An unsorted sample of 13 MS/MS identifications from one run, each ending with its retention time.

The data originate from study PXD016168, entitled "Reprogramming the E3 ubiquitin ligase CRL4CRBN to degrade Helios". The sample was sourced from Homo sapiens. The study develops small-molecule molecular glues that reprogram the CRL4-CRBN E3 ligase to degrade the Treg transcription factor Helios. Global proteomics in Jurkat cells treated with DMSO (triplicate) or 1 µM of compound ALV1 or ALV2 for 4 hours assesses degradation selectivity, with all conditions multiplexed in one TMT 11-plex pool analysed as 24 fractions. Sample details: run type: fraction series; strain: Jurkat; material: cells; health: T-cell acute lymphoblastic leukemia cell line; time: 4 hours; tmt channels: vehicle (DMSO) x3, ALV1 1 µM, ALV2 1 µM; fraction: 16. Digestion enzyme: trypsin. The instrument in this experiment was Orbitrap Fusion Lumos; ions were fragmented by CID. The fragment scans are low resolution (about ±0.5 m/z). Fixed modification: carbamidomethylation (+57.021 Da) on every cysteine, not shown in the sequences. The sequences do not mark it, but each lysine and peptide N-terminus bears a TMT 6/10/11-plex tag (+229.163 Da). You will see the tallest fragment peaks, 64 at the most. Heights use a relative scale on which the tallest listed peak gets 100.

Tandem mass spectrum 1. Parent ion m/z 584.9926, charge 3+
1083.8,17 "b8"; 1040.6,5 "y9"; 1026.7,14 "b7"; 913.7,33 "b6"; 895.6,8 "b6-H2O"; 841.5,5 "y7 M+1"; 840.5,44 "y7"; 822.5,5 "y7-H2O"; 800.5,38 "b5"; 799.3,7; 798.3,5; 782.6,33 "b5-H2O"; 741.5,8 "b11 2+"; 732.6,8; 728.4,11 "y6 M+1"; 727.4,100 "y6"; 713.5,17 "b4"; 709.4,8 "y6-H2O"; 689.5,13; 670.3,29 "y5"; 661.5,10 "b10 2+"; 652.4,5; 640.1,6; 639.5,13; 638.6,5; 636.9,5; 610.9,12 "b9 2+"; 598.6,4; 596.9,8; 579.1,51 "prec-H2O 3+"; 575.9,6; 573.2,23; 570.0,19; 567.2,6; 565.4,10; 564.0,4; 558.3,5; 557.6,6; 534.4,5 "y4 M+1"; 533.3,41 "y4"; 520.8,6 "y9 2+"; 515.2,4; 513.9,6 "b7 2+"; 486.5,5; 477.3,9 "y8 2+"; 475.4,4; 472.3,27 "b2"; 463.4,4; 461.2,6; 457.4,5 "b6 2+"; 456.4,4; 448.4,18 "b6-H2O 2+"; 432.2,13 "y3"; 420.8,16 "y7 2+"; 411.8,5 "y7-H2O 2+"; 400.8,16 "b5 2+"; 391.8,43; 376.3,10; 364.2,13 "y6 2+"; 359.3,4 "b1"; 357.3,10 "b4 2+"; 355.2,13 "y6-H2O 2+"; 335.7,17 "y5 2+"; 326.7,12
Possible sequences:
1. EILQSLLGHTCPR - very strong
Eluted at 131.4 min

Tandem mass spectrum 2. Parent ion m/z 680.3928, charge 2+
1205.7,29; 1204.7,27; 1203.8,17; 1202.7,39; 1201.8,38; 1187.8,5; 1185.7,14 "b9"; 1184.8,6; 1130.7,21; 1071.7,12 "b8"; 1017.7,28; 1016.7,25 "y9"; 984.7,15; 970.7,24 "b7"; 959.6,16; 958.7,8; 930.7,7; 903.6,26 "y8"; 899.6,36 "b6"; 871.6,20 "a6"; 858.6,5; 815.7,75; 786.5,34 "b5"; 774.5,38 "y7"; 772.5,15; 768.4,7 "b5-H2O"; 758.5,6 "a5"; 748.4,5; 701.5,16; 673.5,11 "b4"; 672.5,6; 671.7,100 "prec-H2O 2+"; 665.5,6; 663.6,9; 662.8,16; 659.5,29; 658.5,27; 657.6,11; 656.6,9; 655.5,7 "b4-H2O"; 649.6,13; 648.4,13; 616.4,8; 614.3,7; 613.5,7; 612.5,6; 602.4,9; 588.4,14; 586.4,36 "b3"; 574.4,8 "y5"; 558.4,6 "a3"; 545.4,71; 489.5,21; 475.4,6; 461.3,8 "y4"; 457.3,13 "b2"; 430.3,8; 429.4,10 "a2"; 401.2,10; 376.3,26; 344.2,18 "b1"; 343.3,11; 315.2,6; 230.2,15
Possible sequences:
1. NLESLLATNR - very strong
Eluted at 104.8 min

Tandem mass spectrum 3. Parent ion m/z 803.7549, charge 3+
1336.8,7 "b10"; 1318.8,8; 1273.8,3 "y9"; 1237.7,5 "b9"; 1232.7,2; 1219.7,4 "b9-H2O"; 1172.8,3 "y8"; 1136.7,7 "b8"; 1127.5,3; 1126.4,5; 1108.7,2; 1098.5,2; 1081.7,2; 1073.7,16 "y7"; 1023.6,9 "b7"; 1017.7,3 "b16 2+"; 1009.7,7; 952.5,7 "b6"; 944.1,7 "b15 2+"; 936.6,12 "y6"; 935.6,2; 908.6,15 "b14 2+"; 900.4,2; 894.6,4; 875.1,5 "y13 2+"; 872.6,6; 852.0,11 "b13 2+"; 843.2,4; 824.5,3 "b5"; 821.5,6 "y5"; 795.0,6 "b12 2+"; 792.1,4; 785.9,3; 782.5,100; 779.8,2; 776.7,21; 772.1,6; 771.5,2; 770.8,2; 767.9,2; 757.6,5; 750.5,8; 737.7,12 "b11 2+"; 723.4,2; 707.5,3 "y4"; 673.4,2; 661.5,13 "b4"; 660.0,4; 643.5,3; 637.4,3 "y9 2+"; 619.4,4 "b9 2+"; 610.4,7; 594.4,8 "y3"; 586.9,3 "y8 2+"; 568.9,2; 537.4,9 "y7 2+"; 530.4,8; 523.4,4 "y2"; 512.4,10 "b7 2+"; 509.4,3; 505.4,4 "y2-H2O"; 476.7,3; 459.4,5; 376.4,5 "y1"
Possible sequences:
1. TSQDYQALTVHDNLAM[+15.9949]K - very strong
Eluted at 72.7 min

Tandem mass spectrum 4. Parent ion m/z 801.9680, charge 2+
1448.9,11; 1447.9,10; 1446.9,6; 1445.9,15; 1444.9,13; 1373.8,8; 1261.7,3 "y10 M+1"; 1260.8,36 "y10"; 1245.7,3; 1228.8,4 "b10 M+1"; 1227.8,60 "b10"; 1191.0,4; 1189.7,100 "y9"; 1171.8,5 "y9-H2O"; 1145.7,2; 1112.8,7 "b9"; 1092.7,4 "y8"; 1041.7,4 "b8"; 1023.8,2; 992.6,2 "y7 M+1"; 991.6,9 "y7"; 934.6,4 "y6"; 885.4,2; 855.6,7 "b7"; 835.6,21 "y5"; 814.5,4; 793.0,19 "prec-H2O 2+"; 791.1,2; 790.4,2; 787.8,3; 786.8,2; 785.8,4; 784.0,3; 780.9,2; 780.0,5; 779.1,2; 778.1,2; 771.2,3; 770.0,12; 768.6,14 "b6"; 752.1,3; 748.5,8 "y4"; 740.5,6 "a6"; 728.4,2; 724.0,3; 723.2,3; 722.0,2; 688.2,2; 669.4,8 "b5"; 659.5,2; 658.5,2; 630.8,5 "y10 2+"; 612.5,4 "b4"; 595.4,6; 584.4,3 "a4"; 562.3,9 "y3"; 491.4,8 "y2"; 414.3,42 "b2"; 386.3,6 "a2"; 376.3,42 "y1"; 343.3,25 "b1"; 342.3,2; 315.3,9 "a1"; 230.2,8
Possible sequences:
1. LAPTGVSWADK - very strong
Eluted at 114.8 min

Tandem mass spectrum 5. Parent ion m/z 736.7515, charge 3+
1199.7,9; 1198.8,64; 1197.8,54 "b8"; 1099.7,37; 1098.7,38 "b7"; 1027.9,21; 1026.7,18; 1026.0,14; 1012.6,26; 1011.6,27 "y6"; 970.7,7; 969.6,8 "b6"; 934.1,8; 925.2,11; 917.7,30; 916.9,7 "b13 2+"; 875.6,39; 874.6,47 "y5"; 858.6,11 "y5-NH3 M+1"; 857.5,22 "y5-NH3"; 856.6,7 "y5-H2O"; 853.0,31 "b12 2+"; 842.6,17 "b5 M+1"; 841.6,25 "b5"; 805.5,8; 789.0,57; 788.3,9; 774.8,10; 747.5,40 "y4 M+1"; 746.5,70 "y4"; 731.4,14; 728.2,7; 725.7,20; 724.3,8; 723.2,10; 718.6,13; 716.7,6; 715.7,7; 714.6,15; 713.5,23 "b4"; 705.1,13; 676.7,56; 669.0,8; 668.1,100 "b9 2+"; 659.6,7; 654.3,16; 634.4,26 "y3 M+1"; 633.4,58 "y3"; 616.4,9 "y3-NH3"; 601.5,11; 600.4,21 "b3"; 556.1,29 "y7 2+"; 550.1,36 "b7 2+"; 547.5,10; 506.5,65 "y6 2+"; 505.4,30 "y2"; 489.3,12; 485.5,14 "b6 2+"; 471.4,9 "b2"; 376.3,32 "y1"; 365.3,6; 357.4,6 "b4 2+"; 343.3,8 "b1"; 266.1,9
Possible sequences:
1. IQELQQEVHQLQEK - very strong
Eluted at 140.4 min

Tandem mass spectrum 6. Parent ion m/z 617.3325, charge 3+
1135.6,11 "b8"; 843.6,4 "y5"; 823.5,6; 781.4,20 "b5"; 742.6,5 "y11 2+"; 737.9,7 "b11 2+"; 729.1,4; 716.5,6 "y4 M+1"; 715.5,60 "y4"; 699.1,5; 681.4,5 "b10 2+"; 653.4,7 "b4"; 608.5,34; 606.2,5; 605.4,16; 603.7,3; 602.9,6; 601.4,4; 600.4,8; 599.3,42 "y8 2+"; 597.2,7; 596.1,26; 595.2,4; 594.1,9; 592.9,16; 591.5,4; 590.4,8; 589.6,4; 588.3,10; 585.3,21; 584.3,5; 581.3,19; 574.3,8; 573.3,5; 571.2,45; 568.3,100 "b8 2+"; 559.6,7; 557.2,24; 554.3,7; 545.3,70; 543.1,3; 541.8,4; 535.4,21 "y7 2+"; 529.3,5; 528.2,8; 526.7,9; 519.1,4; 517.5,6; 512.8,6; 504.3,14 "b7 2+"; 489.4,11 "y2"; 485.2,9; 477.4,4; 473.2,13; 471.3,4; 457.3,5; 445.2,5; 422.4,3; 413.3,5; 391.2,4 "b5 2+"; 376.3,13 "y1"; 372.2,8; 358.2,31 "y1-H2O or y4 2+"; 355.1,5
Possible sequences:
1. HNGDQPEQPELK - very strong
Eluted at 24.2 min

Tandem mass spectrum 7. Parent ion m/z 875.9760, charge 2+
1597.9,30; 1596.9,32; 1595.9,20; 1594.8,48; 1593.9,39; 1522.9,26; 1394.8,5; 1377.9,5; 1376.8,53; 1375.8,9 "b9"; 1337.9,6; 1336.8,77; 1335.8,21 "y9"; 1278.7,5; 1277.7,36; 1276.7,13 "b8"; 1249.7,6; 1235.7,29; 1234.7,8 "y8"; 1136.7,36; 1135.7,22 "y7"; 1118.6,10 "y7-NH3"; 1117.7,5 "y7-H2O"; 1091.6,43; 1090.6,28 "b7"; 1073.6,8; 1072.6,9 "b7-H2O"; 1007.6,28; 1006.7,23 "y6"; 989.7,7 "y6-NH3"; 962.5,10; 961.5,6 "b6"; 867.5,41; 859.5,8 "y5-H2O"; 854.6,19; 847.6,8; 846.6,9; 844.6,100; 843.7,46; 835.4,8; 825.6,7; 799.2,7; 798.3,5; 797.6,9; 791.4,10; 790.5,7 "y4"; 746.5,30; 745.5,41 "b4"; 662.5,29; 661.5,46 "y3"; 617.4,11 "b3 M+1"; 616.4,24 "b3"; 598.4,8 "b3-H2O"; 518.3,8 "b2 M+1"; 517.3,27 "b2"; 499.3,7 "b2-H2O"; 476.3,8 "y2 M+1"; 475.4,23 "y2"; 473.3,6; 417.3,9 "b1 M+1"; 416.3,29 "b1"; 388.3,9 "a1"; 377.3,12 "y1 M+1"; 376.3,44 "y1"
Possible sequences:
1. WTVEESEWVK - very strong
Eluted at 143.3 min

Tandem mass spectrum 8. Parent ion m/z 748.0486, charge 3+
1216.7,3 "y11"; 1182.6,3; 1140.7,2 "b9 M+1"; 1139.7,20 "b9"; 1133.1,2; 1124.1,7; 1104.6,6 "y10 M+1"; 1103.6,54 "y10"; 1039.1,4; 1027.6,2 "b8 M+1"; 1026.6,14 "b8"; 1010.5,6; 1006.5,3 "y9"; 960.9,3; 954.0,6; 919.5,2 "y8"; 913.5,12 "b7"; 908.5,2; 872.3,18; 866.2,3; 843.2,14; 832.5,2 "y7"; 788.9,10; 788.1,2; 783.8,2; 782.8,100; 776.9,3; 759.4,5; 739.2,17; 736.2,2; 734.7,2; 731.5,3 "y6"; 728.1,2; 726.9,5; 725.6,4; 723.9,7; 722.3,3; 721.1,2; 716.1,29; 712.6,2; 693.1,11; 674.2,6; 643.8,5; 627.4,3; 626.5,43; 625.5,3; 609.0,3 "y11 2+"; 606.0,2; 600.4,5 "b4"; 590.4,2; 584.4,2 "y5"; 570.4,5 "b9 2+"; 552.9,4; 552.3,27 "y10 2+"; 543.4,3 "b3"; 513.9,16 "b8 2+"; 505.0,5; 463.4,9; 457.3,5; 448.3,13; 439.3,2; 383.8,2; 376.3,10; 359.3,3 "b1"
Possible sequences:
1. EPSGPSELIPSSTFSAHNR - very strong
Eluted at 77.2 min

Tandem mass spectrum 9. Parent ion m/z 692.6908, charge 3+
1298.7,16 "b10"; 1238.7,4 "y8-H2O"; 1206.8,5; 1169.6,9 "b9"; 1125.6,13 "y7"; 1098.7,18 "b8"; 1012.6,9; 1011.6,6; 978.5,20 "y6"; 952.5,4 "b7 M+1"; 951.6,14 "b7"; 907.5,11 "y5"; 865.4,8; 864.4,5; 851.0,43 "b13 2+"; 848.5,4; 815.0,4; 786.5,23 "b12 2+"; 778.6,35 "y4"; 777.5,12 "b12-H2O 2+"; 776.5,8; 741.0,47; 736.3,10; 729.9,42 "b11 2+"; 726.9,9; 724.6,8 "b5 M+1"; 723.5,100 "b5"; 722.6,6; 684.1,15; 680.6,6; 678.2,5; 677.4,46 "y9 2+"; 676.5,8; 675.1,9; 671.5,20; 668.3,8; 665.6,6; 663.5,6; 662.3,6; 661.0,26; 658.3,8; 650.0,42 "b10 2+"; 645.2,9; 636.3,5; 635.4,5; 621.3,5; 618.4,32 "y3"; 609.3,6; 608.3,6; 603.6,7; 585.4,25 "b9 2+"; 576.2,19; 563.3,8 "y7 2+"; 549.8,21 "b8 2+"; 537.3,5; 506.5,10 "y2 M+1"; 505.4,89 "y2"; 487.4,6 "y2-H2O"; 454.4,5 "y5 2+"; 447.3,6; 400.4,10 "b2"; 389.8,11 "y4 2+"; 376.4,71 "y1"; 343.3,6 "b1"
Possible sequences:
1. LGPPEPMM[+15.9949]AECLEK - very strong
Eluted at 122.1 min

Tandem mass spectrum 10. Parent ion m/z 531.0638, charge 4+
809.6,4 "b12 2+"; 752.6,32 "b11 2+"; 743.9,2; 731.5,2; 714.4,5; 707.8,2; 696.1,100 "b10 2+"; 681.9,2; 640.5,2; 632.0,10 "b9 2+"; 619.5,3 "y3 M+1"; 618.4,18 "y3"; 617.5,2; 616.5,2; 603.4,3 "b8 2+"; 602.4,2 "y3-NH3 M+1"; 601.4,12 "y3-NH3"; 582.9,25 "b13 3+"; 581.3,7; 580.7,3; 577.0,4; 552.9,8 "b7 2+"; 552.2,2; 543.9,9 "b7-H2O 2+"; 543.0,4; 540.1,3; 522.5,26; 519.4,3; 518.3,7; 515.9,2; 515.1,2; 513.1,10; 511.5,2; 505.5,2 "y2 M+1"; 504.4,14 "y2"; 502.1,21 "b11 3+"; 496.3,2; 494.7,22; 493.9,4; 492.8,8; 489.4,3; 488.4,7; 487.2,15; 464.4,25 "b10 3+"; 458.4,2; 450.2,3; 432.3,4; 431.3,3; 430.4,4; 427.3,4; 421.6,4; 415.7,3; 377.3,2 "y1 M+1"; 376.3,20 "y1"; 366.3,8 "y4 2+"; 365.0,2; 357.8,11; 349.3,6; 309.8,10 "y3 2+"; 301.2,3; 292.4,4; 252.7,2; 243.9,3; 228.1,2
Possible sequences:
1. HFIHVLQTGQINQK - very strong
Eluted at 70.0 min

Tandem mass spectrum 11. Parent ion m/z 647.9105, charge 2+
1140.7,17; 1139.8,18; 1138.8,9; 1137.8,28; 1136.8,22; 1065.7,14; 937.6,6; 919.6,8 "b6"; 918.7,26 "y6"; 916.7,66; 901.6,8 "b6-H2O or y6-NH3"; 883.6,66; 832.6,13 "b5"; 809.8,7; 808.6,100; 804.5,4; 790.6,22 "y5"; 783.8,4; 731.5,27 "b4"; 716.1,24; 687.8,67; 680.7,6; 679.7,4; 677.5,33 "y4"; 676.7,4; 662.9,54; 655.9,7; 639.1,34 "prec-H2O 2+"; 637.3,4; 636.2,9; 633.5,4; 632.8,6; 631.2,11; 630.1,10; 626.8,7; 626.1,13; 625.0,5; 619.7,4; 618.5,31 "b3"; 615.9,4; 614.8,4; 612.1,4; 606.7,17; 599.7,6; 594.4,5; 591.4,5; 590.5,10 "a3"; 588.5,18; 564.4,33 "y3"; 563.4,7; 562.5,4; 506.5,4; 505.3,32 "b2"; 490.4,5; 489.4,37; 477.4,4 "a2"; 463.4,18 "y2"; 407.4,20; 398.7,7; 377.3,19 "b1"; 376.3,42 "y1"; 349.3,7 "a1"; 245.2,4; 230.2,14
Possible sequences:
1. FQLLTSK - very strong
Eluted at 122.7 min

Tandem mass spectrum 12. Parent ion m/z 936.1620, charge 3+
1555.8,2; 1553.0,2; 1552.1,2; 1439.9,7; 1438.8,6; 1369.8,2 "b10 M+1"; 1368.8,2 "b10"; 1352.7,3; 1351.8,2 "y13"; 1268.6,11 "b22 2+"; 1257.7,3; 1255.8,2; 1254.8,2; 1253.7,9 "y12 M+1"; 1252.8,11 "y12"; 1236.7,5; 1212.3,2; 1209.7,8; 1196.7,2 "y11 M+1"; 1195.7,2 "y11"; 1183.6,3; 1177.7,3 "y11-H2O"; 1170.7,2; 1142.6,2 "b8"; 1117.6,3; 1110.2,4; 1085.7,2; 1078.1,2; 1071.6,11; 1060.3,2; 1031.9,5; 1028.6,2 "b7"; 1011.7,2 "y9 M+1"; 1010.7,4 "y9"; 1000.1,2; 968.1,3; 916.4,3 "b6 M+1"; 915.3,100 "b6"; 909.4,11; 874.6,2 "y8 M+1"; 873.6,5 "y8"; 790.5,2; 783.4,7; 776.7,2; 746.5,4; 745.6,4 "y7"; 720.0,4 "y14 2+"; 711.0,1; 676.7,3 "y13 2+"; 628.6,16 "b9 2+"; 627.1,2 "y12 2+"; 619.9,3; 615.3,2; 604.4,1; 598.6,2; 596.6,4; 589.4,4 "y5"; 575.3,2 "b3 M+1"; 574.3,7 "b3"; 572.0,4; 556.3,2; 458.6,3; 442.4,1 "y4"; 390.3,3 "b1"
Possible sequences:
1. CPSPPM[+15.9949]INLISVGGQHQGVFGLPR - very strong
Eluted at 173.8 min

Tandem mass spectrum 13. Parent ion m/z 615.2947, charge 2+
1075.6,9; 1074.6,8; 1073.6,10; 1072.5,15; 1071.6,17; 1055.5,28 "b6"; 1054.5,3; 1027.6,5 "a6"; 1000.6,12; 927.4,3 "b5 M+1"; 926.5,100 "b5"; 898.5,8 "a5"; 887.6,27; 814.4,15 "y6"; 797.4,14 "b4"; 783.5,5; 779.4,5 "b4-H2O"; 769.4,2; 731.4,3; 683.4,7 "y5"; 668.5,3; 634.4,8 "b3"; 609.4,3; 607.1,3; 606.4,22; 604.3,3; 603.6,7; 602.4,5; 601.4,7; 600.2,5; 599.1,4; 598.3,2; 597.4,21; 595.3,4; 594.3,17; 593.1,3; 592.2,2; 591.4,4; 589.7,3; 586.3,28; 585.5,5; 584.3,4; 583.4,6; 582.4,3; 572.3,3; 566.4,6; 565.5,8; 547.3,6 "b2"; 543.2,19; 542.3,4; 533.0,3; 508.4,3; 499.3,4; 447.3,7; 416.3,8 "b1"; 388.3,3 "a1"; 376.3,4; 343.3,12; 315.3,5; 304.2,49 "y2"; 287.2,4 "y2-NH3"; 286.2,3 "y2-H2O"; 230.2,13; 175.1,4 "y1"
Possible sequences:
1. WMSYEER - very strong
Eluted at 57.2 min